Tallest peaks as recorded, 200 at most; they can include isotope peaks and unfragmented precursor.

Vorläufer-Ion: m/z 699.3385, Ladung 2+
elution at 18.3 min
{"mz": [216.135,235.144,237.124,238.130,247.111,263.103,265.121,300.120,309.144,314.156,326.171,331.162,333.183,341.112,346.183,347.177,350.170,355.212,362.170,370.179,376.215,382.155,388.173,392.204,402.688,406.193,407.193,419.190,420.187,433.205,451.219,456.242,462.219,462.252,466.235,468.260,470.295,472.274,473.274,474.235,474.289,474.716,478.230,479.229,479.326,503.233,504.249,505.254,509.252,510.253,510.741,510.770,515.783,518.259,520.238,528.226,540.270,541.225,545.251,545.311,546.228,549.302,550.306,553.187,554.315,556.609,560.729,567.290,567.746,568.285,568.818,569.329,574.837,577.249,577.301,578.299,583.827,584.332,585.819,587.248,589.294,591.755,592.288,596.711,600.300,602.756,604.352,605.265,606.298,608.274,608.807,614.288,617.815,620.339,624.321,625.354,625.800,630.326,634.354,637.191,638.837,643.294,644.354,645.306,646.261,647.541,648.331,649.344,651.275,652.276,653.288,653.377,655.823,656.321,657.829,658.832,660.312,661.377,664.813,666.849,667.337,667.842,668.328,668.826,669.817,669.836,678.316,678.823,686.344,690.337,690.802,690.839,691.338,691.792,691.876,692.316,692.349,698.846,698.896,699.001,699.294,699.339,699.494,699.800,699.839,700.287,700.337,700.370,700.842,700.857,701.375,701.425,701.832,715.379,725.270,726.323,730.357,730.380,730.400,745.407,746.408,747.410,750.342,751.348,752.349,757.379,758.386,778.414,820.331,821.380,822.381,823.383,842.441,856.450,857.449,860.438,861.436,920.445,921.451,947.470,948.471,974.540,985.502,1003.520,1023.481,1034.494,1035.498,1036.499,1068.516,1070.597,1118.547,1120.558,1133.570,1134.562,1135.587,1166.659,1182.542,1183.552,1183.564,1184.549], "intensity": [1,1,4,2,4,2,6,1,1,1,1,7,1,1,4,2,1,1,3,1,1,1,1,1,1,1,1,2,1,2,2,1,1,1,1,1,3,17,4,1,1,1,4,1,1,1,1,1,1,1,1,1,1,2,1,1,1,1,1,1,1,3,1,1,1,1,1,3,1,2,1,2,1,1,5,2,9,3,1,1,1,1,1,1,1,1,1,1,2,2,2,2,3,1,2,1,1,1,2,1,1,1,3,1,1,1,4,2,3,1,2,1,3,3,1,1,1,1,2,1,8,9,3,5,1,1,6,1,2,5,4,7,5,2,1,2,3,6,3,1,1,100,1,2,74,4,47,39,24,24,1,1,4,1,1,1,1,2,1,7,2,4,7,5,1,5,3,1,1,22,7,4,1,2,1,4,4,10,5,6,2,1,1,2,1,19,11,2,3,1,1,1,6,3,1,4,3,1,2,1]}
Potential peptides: {"SKDFVAVM(+15.99)EEAR": "99%"}
Mods: oxidation on M8
Formula: C59H96N16O21S
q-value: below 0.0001
Source protein: Phosphoserine aminotransferase (serC, A0A444VUA8)
Measured neutral mass: 1396.662 Da
Order not fixed by the main ion series: E10-R12
Peak annotations: {"216.135": "b2", "331.162": "b3", "362.170": "int. DFV", "402.688": "y7-NH3^2", "433.205": "int. DFVA", "478.230": "b4", "479.229": "b4 iso1", "503.233": "b9-H2O^2", "504.249": "y4", "549.302": "a5", "550.306": "a5 iso1", "577.301": "b5", "578.299": "b5 iso1", "620.339": "a6", "630.326": "b6-H2O", "648.331": "b6", "651.275": "y5", "652.276": "y5 iso1", "655.823": "y11^2", "656.321": "y11^2 iso1", "667.337": "precursor-CH4SO^2", "667.842": "precursor-CH4SO^2 iso1", "686.344": "y6-CH4SO", "690.337": "precursor-H2O^2", "690.839": "precursor-H2O^2 iso1", "691.338": "precursor-H2O^2 iso2", "699.339": "precursor^2", "699.839": "precursor^2 iso1", "700.337": "precursor^2 iso2", "700.842": "precursor^2 iso3", "730.380": "b7-NH3", "747.410": "b7", "750.342": "y6", "751.348": "y6 iso1", "752.349": "y6 iso2", "757.379": "y7-CH4SO", "758.386": "y7-CH4SO iso1", "821.380": "y7", "822.381": "y7 iso1", "823.383": "y7 iso2", "856.450": "y8-CH4SO", "857.449": "y8-CH4SO iso1", "920.445": "y8", "921.451": "y8 iso1", "1003.520": "y9-CH4SO", "1023.481": "b9", "1118.547": "y10-CH4SO", "1182.542": "y10", "1183.552": "y10 iso1", "1184.549": "y10 iso2"}

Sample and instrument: Species: Flavobacterium sp. F52. The sample: material: whole cells; medium: minimal A medium with glucose. Digestion: trypsin. Mass spectrometer used: Orbitrap Fusion.